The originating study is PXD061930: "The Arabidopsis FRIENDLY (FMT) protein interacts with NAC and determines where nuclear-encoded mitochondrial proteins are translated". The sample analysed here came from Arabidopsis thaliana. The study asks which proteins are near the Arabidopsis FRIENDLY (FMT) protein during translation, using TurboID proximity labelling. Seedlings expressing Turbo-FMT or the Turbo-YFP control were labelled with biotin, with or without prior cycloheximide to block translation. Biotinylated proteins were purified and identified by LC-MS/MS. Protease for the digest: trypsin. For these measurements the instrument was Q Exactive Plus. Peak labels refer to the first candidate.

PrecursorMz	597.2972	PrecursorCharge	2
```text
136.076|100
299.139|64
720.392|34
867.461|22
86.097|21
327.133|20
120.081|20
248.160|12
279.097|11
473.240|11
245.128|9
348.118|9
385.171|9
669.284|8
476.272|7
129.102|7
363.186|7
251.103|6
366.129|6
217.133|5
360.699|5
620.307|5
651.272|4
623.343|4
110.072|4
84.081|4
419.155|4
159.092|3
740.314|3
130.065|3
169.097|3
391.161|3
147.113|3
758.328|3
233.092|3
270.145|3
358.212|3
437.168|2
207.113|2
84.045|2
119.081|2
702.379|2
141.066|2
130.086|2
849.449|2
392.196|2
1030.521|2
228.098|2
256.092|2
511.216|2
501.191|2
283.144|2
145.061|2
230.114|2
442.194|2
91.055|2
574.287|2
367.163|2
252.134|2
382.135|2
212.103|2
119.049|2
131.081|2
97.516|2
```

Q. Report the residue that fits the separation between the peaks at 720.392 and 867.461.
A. It works out to 147.069, which fits phenylalanine (F) (residue mass 147.068).

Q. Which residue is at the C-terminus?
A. Lysine, symbol K.

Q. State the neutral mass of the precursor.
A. In daltons, 1192.580, from (m/z − 1.00728) × 2.

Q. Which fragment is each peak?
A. 147.113: y1 +K, 248.160: y2 +T, 363.186: y3 +D, 476.272: y4 +L, 623.343: y5 +F, 720.392: y6 +P, 360.699: y6²⁺, 867.461: y7 +F, 1030.521: y8 +Y, 327.133: b2 +YY, 129.102: y1-H2O, 130.086: y1-NH3, 702.379: y6-H2O, 849.449: y7-H2O, 299.139: a2, 217.133: internal FP-CO, 245.128: internal FP, 358.212: internal PFL, 392.196: internal FPF, 473.240: internal PFLD, 574.287: internal PFLDT, 84.081: imm. K-NH3, 86.097: imm. L/I, 120.081: imm. F, 136.076: imm. Y

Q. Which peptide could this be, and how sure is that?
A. YYFPFLDTK (prob. 99%)

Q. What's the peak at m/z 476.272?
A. m/z 476.272 = y4; the last 4 residues (LDTK), charge 1+.